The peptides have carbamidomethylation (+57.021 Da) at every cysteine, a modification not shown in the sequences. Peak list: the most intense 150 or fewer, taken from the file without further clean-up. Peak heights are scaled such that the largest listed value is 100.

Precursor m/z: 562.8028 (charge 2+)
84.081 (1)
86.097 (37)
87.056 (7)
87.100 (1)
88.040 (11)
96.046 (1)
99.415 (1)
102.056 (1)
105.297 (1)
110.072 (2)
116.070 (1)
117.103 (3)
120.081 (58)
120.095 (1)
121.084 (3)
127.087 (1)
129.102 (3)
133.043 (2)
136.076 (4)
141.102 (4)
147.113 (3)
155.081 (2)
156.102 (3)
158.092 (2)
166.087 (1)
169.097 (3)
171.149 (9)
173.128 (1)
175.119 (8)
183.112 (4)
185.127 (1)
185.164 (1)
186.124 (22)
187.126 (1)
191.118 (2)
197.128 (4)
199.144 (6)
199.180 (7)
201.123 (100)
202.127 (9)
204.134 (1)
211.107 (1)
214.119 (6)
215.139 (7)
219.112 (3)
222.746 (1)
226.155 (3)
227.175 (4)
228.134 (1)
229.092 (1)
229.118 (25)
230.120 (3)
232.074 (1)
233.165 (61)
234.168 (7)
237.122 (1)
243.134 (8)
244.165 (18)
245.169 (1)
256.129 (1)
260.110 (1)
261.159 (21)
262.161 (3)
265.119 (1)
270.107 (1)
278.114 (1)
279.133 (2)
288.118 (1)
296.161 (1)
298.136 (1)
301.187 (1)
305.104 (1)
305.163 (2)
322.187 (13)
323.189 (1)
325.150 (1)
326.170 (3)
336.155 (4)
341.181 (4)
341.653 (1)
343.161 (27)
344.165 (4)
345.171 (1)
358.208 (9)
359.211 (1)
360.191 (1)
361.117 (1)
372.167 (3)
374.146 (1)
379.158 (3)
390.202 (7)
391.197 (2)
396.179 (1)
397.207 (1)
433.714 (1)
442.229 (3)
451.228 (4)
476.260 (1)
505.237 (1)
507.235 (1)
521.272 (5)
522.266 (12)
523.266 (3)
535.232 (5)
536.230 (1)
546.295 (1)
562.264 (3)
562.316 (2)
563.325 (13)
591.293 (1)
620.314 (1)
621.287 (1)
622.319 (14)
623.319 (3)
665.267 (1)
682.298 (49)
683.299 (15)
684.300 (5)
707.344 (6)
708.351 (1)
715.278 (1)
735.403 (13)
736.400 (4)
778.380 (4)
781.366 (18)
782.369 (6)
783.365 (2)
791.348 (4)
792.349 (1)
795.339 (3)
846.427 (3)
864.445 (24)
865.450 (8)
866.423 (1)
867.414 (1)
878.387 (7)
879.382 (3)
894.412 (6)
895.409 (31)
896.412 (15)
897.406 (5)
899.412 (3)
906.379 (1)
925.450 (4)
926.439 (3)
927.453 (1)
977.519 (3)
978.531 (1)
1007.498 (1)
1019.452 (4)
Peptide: FLEITYNPK (0.99)
Precursor mass error: -0.3 ppm | Intensity explained: 35% | Cleavages seen: 7 of 8 | Measured neutral mass: 1123.591 Da
Annotation: Imm-K-NH3 84.081, Imm-L/I 86.097, Imm-N 87.056, Imm-L/I M+1 87.100, Imm-E 102.056, Imm-F 120.081, Imm-F M+1 121.084, y1-H2O+ 129.102, Imm-Y 136.076, y1+ 147.113, y2-H2O+ 226.155, a2+ 233.165, a2+ M+1 234.168, y2+ 244.165, y2+ M+1 245.169, b2+ 261.159, b2+ M+1 262.161, y3-NH3+ 341.181, y3+ 358.208, y3+ M+1 359.211, internal TYN 379.158, b3+ 390.202, y4+ 521.272, y5+ 622.319, y5+ M+1 623.319, y6+ 735.403, y6+ M+1 736.400, y7-H2O+ 846.427, y7+ 864.445, y7+ M+1 865.450
Probable co-eluting peptide: DINVCAEFR (2+), giving y1+ 175.119, b2+ 229.118, y2+ 322.187, b3+ 343.161, b4+ 442.229, y3+ 451.228, y4+ 522.266, y5+ 682.298, y6+ 781.366, y7+ 895.409

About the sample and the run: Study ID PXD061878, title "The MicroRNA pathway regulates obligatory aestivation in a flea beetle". Organism: Psylliodes chrysocephalus. Sample conditions: material: whole body, adult females (pool of 4). Digest: trypsin. Instrument: Q Exactive (fragmentation by HCD).